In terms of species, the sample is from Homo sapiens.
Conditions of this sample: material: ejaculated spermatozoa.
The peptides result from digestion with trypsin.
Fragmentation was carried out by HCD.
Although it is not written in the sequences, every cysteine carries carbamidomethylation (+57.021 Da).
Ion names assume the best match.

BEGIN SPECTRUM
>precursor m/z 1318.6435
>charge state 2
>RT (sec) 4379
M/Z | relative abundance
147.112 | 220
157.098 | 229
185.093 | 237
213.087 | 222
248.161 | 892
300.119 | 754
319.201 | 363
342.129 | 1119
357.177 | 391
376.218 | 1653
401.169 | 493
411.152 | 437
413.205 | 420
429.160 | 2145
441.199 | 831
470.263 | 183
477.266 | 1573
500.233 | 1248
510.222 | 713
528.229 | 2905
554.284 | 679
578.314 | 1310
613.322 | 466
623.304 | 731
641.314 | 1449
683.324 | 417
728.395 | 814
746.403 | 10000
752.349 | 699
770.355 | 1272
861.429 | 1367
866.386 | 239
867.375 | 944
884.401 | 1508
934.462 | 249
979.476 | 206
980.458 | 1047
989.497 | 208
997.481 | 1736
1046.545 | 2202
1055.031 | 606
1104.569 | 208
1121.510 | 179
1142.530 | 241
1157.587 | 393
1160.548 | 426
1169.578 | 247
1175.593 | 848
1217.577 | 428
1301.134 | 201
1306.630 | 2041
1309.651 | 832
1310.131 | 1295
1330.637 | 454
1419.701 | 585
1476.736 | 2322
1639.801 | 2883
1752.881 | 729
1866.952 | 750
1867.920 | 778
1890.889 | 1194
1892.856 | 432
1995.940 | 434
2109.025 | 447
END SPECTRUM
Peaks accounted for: 147.112: y(1) +K, 248.161: y(2) +T, 319.201: y(3) +A, 376.218: y(4) +G, 477.266: y(5) +T, 578.314: y(6) +T, 746.403: y(8) +PA, 861.429: y(9) +D, 1046.545: y(11) +GK, 1175.593: y(12) +E, 1306.630: y(13) +M, 1419.701: y(14) +L, 1476.736: y(15) +G, 1639.801: y(16) +Y, 1752.881: y(17) +I, 2109.025: y(20) +LEN, 1055.031: y(20)++, 1104.569: y(21)++ +V, 185.093: b(2) +SP, 300.119: b(3) +D, 429.160: b(4) +E, 528.229: b(5) +V, 641.314: b(6) +L, 770.355: b(7) +E, 884.401: b(8) +N, 997.481: b(9) +I, 1160.548: b(10) +Y, 1217.577: b(11) +G, 1330.637: b(12) +L, 1890.889: b(17), 728.395: y(8)-H2O, 1157.587: y(12)-H2O, 411.152: b(4)-H2O, 510.222: b(5)-H2O, 623.304: b(6)-H2O, 752.349: b(7)-H2O, 866.386: b(8)-H2O, 867.375: b(8)-NH3, 979.476: b(9)-H2O, 980.458: b(9)-NH3, 1142.530: b(10)-H2O, 157.098: a(2), 401.169: a(4), 500.233: a(5), 613.322: a(6), 1309.651: precursor-H2O++, 1310.131: precursor-NH3++, 213.087: internal-PD, 342.129: internal-PDE, 357.177: internal-LEN, 441.199: internal-PDEV, 470.263: internal-LENI, 554.284: internal-PDEVL, 683.324: internal-PDEVLE
Candidate: SPDEVLENIYGLMEGKDPATTGATK
P(correct): 99%
Monoisotopic mass: 2635.2687 Da; Protein's organism: Homo sapiens; Stretches of unproven order: S1-P2, G15-K16, P18-A19